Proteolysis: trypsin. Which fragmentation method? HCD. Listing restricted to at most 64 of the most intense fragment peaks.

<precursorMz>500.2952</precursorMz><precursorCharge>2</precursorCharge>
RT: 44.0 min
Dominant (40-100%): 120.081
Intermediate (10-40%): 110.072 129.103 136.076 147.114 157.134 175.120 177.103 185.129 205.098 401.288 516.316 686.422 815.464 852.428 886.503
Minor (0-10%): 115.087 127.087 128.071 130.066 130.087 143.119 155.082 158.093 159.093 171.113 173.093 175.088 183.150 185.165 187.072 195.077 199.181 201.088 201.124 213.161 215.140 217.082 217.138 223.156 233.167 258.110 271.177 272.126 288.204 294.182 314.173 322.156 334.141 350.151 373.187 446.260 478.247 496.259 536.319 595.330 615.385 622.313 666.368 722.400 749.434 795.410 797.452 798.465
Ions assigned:
  157.134 a2
  158.093 y1-17
  175.120 y1
  185.129 b2
  271.177 y2-17
  272.126 int AEA
  288.204 y2
  314.173 b3
  401.288 y3
  516.316 y4
  615.385 y5
  686.422 y6
  797.452 y7-18
  815.464 y7
  886.503 y8
Proposed peptide: IAEAVDLLR - 0.99
Modifications: none
Chemical formula: C44H78N12O14
Matched intensity: 36%
Residues the ladder does not order: none
Probable second peptide in the scan: FGESVWFK, charge 2, m/z 500.25; its peaks: y1 147.114, b2 205.098, y2 294.182, b3 334.141, y5 666.368, y6 795.410, y7 852.428